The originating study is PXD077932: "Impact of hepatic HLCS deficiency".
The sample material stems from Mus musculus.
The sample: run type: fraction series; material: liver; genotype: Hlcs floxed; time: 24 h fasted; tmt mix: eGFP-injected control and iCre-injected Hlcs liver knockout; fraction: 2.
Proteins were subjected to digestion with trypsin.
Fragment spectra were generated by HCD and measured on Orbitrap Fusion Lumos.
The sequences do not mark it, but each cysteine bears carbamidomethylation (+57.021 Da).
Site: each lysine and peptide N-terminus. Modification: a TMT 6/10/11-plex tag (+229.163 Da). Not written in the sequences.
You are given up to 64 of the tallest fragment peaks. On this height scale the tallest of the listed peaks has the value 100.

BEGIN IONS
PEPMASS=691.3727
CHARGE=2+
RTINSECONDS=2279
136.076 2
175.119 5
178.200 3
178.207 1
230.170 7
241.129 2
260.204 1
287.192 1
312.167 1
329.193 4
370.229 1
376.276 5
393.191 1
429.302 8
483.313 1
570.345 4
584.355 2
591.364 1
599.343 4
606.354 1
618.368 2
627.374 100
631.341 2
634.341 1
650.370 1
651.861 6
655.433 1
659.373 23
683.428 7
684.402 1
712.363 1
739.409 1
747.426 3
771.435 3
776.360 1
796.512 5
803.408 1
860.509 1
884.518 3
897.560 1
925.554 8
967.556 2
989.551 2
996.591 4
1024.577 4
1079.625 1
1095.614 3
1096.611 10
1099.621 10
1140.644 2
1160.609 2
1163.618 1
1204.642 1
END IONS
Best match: GM[+15.9949]ISLLEAM[+15.9949]R, 0.90
Modified residues: oxidation on M2 and oxidation on M9
Calculated mass: 1380.7308 Da
Error: +0.0 ppm
Explained intensity: 32%
Neutral mass: 1380.731 Da
Residues the ladder does not order: M2-S4, A8-M9
Fragment annotation: 175.119 y1, 393.191 y3, 287.192 b1, 634.341 b4, 747.426 b5, 860.509 b6, 989.551 b7, 329.193 y3-CH4SO, 684.402 y6-CH4SO, 771.435 y7-CH4SO, 884.518 y8-CH4SO, 370.229 b2-CH4SO, 483.313 b3-CH4SO, 570.345 b4-CH4SO, 683.428 b5-CH4SO, 796.512 b6-CH4SO, 925.554 b7-CH4SO, 996.591 b8-CH4SO, 659.373 parent-CH4SO++, 230.170 cleaved tag